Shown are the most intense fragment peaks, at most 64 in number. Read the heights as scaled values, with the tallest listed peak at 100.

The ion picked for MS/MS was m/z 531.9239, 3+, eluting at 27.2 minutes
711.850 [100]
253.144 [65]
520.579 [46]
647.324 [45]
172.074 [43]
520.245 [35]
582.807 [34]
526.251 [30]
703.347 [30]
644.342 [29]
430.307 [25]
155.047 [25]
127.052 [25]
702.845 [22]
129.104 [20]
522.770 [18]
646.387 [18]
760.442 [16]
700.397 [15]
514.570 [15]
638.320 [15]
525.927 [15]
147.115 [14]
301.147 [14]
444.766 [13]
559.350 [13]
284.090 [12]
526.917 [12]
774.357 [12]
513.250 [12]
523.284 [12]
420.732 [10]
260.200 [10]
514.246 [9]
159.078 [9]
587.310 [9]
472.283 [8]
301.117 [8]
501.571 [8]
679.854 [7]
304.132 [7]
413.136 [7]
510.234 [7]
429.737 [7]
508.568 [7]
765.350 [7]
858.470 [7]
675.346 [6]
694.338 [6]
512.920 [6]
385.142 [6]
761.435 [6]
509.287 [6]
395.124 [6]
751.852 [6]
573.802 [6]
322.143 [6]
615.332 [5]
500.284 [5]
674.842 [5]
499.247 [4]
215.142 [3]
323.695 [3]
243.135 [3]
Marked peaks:
| m/z | ion |
|---|---|
| 147.115 | y1 +K |
| 260.200 | y2 +L |
| 430.307 | y4 +GL |
| 559.350 | y5 +E |
| 646.387 | y6 +S |
| 323.695 | y6^2+ |
| 444.766 | y8^2+ +KN |
| 509.287 | y9^2+ +E |
| 582.807 | y10^2+ +M[Oxidation] |
| 647.324 | y11^2+ +E |
| 711.850 | y12^2+ +E |
| 512.920 | y13^3+ +N |
| 172.074 | b2 +GN |
| 301.117 | b3 +E |
| 129.104 | y1-H2O |
| 500.284 | y9-H2O^2+ |
| 573.802 | y10-H2O^2+ |
| 615.332 | y11-CH4SO^2+ |
| 638.320 | y11-H2O^2+ |
| 679.854 | y12-CH4SO^2+ |
| 702.845 | y12-H2O^2+ |
| 155.047 | b2-NH3 |
| 284.090 | b3-NH3 |
| 413.136 | b4-NH3 |
| 526.251 | parent-NH3^3+ |
| 703.347 | y12-H2O^2+ isotope |
Top hit: GNEEM[Oxidation]EKNSEGLLK, probability 0.99
Precursor error: +9.2 ppm
Bond coverage: 11 of 13
Measured neutral mass: 1592.750 Da
Order not fixed by the main ion series: K7-N8, G11-L12

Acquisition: organism=Homo sapiens. Cleavage enzyme: trypsin. The technique used to fragment the peptides was HCD.